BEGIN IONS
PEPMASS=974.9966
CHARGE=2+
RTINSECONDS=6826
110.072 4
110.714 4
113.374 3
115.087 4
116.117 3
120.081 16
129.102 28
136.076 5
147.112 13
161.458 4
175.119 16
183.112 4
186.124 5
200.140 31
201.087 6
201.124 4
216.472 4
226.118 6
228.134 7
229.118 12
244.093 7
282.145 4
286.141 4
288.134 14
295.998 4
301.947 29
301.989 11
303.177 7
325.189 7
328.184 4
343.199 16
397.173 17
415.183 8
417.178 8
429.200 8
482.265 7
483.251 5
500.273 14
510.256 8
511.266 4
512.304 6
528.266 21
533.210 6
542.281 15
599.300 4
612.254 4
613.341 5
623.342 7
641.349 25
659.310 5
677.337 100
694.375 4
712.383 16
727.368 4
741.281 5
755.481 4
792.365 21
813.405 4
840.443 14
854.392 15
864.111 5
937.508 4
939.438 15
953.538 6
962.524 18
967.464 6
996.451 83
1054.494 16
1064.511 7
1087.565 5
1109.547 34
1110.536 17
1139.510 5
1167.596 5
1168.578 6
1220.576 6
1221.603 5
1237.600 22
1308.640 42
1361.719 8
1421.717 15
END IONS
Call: EAVDLLAQLGFDPNYGAR - 99%
Formula: C87H133N23O28
Precursor error: +4.9 ppm
Matched intensity: 57%
Cleavages seen: 12 of 17
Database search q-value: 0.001
Measured neutral mass: 1947.979 Da
Residues the ladder does not order: E1-A2, V3-D4, P13-Y15, G16-A17
Peak annotations: 175.119 (y1+), 303.177 (y3+), 677.337 (y6+), 792.365 (y7+), 939.438 (y8+), 996.451 (y9+), 1109.547 (y10+), 1237.600 (y11+), 1308.640 (y12+), 1421.717 (y13+), 201.087 (b2+), 415.183 (b4+), 528.266 (b5+), 641.349 (b6+), 712.383 (b7+), 840.443 (b8+), 953.538 (b9+), 1220.576 (y11-NH3+), 282.145 (b3-H2O+), 397.173 (b4-H2O+), 510.256 (b5-H2O+), 623.342 (b6-H2O+), 694.375 (b7-H2O+), 500.273 (a5+), 201.124 (DL-CO internal), 229.118 (DL internal), 286.141 (AVD internal), 328.184 (VDL internal), 417.178 (GFDP internal), 120.081 (imm F), 136.076 (imm Y)

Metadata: Organism: Arabidopsis thaliana. Experimental condition: strain: Columbia-0; genotype: wild type. Peptides were produced with trypsin as the protease. Mass spectrometer: Q Exactive HF. Fragmentation method: HCD.